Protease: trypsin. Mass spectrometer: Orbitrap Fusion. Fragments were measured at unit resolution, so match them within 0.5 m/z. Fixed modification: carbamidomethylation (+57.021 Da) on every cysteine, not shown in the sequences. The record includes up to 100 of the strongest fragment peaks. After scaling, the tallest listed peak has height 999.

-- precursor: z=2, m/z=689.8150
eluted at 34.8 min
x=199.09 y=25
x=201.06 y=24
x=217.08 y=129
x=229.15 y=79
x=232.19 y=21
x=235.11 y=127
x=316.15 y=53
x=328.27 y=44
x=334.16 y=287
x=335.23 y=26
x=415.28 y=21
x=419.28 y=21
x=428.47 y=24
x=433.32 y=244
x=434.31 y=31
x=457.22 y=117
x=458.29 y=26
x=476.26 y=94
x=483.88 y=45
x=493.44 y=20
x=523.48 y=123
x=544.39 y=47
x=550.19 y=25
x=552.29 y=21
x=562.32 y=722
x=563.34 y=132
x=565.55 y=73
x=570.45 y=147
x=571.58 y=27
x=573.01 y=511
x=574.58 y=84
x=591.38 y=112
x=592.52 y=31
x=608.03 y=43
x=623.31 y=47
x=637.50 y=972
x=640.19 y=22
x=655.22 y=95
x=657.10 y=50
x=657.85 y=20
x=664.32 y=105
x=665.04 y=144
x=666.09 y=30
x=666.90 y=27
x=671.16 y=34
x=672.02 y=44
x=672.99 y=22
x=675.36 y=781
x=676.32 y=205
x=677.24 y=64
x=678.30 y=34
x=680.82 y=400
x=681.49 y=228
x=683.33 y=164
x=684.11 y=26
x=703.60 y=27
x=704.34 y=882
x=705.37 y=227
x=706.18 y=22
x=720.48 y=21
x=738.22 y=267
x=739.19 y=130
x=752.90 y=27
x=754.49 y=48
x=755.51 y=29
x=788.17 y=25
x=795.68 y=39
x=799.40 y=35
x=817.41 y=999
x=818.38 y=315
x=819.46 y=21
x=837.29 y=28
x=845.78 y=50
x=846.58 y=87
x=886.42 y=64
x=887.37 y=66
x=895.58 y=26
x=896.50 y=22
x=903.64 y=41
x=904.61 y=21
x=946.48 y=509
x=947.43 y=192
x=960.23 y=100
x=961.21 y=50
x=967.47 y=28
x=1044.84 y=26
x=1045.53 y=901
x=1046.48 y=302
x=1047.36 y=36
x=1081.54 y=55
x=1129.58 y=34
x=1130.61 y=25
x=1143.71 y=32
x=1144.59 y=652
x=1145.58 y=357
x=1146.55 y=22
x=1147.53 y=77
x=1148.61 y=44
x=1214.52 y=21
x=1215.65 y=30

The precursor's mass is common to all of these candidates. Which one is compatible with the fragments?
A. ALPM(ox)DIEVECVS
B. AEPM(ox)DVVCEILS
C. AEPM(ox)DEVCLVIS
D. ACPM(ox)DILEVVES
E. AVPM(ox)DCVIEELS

D, i.e. ACPM(ox)DILEVVES. Compare the matched b and y ions: 2 for A, 5 for B, 5 for C, 16 for D and 1 for E.

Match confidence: 99%
Peak identities: 235.11: y2, 334.16: y3, 433.32: y4, 562.32: y5, 675.36: y6, 1147.53: y10, 232.19: b2, 476.26: b4, 591.38: b5, 704.34: b6, 817.41: b7, 946.48: b8, 1045.53: b9, 1144.59: b10, 217.08: y2-H2O, 316.15: y3-H2O, 415.28: y4-H2O, 544.39: y5-H2O, 1129.58: y10-H2O, 799.40: b7-H2O, 680.82: p-H2O++, 434.31: y4 isotope, 563.34: y5 isotope, 592.52: b5 isotope, 676.32: y6 isotope, 705.37: b6 isotope, 818.38: b7 isotope, 947.43: b8 isotope, 1046.48: b9 isotope, 1130.61: y10-H2O isotope, 1145.58: b10 isotope, 1148.61: y10 isotope